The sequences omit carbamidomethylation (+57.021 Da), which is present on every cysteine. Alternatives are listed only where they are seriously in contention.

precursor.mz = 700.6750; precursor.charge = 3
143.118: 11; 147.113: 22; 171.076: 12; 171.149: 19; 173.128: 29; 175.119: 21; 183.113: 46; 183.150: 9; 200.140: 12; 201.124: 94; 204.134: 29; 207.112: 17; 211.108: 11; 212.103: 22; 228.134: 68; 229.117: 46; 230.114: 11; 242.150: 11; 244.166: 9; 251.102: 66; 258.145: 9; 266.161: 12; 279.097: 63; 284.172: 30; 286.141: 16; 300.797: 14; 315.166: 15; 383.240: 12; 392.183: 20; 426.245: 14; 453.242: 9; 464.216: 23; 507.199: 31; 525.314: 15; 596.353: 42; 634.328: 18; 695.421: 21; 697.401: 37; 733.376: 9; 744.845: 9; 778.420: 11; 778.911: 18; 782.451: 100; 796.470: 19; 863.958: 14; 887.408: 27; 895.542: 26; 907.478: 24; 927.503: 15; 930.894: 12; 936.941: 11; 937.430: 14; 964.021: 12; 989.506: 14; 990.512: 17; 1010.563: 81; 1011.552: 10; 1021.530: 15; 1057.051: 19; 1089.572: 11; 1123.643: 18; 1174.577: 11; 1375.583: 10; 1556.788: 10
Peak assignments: no ion series assigned
Best candidate: none found
Measured neutral mass: 2099.003 Da

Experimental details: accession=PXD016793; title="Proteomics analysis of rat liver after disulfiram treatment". The analysed material came from Rattus norvegicus. The sample: strain: Sprague-Dawley; material: liver; treatment: none (standard diet alone); dose: 0 mg/kg body weight; medium: standard diet; time: 12 weeks. Proteolysis was carried out with trypsin. These are HCD spectra acquired on Q Exactive.